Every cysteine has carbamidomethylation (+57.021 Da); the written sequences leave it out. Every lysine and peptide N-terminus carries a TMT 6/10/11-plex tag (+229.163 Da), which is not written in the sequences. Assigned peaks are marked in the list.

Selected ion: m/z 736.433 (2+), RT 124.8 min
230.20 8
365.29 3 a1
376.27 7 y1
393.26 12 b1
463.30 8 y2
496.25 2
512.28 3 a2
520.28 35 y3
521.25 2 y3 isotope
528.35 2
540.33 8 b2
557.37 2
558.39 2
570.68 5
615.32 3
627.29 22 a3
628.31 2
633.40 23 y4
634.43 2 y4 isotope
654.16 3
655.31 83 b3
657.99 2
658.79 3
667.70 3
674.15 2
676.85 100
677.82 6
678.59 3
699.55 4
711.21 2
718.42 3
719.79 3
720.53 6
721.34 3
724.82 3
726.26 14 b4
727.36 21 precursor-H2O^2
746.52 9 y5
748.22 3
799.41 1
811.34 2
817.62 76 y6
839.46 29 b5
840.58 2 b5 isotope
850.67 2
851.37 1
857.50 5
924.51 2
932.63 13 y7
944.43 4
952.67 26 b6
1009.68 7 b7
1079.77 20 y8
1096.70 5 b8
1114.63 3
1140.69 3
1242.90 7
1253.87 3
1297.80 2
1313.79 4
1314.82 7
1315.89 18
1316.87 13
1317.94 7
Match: YFDALLGSK
How sure: very strong
Competing matches: nothing close
Modified residues: only the fixed ones; Backbone bonds with an ion: 8 of 8; Neutral mass: 1470.851 Da; Stretches of unproven order: none

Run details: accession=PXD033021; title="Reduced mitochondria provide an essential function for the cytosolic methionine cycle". Sample organism: Paratrimastix pyriformis. Recorded for this sample: material: cells; tmt channels: differential centrifugation subcellular fractions (LOPIT). The enzyme used for digestion was trypsin. Mass spectrometer: Orbitrap Fusion. Fragmentation method: CID. Fragment tolerance: 0.5 m/z.